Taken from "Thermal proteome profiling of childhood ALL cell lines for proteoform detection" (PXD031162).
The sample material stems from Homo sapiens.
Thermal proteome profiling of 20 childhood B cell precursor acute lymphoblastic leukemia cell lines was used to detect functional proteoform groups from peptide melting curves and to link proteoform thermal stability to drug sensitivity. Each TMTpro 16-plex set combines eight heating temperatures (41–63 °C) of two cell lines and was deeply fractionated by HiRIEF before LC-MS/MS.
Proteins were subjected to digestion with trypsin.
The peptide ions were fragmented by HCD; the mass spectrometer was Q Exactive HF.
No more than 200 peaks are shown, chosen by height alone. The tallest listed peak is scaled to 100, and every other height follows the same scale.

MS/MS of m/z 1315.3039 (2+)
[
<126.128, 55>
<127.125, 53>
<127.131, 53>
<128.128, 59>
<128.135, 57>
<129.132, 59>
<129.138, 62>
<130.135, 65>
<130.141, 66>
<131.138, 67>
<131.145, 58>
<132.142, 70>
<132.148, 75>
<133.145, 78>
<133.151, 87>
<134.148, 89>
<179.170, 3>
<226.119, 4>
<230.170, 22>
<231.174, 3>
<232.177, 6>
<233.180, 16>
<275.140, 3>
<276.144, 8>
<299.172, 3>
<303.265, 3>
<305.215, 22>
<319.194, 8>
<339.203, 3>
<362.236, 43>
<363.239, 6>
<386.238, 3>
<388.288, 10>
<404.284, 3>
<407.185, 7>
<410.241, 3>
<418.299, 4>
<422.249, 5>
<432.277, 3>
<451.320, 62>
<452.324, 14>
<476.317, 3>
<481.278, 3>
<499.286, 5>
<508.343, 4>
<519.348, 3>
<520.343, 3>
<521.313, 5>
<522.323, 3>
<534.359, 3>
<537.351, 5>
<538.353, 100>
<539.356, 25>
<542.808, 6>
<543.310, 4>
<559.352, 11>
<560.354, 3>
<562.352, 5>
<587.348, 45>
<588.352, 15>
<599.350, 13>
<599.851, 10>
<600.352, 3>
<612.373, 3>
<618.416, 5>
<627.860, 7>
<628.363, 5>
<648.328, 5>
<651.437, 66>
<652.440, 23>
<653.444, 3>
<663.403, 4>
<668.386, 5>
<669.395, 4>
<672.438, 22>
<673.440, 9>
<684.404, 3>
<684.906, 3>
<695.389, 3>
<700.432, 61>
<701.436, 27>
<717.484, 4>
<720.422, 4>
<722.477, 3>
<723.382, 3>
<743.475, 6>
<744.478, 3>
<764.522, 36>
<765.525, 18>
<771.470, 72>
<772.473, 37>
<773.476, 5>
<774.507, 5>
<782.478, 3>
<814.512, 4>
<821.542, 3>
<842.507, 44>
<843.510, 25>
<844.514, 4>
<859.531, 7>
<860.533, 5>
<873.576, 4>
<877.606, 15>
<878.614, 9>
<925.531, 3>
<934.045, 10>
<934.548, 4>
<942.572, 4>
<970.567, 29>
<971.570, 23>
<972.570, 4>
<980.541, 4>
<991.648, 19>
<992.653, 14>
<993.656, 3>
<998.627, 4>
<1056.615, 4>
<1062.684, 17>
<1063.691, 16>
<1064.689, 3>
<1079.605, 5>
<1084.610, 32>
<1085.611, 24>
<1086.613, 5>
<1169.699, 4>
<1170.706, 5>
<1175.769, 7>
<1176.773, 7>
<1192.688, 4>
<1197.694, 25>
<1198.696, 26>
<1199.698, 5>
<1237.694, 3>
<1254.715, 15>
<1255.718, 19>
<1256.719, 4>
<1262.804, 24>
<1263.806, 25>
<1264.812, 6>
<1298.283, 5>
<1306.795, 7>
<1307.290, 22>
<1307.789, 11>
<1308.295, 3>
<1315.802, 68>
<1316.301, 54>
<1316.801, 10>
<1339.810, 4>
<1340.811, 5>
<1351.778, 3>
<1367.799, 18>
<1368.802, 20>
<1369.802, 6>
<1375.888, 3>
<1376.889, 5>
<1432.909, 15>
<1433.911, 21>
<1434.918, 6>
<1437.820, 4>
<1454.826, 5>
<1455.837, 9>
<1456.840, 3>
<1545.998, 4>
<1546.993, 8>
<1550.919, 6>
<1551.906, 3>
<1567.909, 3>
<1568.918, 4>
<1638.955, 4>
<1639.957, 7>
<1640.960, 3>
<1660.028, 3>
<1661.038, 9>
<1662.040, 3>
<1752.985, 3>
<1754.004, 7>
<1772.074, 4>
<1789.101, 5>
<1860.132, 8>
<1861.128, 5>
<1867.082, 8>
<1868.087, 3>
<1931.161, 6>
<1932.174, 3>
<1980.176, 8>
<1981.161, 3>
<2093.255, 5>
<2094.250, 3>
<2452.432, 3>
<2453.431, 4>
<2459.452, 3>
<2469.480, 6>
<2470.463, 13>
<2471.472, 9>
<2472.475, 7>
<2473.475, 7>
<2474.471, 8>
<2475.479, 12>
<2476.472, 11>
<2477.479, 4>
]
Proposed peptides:
  (+304.21)-GPQLAAQNLGISLANLLLSK(+304.21) (prob. 0.99)
Modified residues: a TMTpro tag on the N-terminus and a TMTpro tag on K20
Calculated monoisotopic mass: 2628.5824 Da
Share of listed intensity explained: 79%
Backbone bonds with an ion: 18 of 19
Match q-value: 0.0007
Protein: Porphobilinogen deaminase (HMBS, P08397)
Protein's organism: Homo sapiens
Neutral mass: 2628.593 Da
Order not fixed by the main ion series: P2-Q3
Peak labels:
| m/z | ion |
|---|---|
| 126.128 | tag reporter |
| 127.125 | tag reporter |
| 127.131 | tag reporter |
| 128.128 | tag reporter |
| 128.135 | tag reporter |
| 129.132 | tag reporter |
| 129.138 | tag reporter |
| 130.135 | tag reporter |
| 130.141 | tag reporter |
| 131.138 | tag reporter |
| 131.145 | tag reporter |
| 132.142 | tag reporter |
| 132.148 | tag reporter |
| 133.145 | tag reporter |
| 133.151 | tag reporter |
| 134.148 | tag reporter |
| 226.119 | int. PQ |
| 299.172 | int. LAN |
| 305.215 | tag ion |
| 339.203 | int. PQL |
| 362.236 | b1 |
| 363.239 | b1 M+1 |
| 410.241 | int. PQLA |
| 451.320 | y1 |
| 452.324 | y1 M+1 |
| 481.278 | int. PQLAA |
| 520.343 | y2-H2O |
| 538.353 | y2 |
| 539.356 | y2 M+1 |
| 559.352 | a3 |
| 560.354 | a3 M+1 |
| 587.348 | b3 |
| 588.352 | b3 M+1 |
| 651.437 | y3 |
| 652.440 | y3 M+1 |
| 653.444 | y3 M+2 |
| 672.438 | a4 |
| 673.440 | a4 M+1 |
| 700.432 | b4 |
| 701.436 | b4 M+1 |
| 743.475 | a5 |
| 744.478 | a5 M+1 |
| 764.522 | y4 |
| 765.525 | y4 M+1 |
| 771.470 | b5 |
| 772.473 | b5 M+1 |
| 773.476 | b5 M+2 |
| 814.512 | a6 |
| 842.507 | b6 |
| 843.510 | b6 M+1 |
| 844.514 | b6 M+2 |
| 877.606 | y5 |
| 878.614 | y5 M+1 |
| 942.572 | a7 |
| 970.567 | b7 |
| 971.570 | b7 M+1 |
| 972.570 | b7 M+2 |
| 991.648 | y6 |
| 992.653 | y6 M+1 |
| 993.656 | y6 M+2 |
| 1056.615 | a8 |
| 1062.684 | y7 |
| 1063.691 | y7 M+1 |
| 1064.689 | y7 M+2 |
| 1084.610 | b8 |
| 1085.611 | b8 M+1 |
| 1086.613 | b8 M+2 |
| 1169.699 | a9 |
| 1170.706 | a9 M+1 |
| 1175.769 | y8 |
| 1176.773 | y8 M+1 |
| 1197.694 | b9 |
| 1198.696 | b9 M+1 |
| 1199.698 | b9 M+2 |
| 1237.694 | b10-NH3 |
| 1254.715 | b10 |
| 1255.718 | b10 M+1 |
| 1256.719 | b10 M+2 |
| 1262.804 | y9 |
| 1263.806 | y9 M+1 |
| 1264.812 | y9 M+2 |
| 1306.795 | precursor-NH3 2+ |
| 1339.810 | a11 |
| 1340.811 | a11 M+1 |
| 1367.799 | b11 |
| 1368.802 | b11 M+1 |
| 1369.802 | b11 M+2 |
| 1375.888 | y10 |
| 1376.889 | y10 M+1 |
| 1432.909 | y11 |
| 1433.911 | y11 M+1 |
| 1434.918 | y11 M+2 |
| 1454.826 | b12 |
| 1455.837 | b12 M+1 |
| 1456.840 | b12 M+2 |
| 1545.998 | y12 |
| 1546.993 | y12 M+1 |
| 1567.909 | b13 |
| 1568.918 | b13 M+1 |
| 1638.955 | b14 |
| 1639.957 | b14 M+1 |
| 1640.960 | b14 M+2 |
| 1660.028 | y13 |
| 1752.985 | b15 |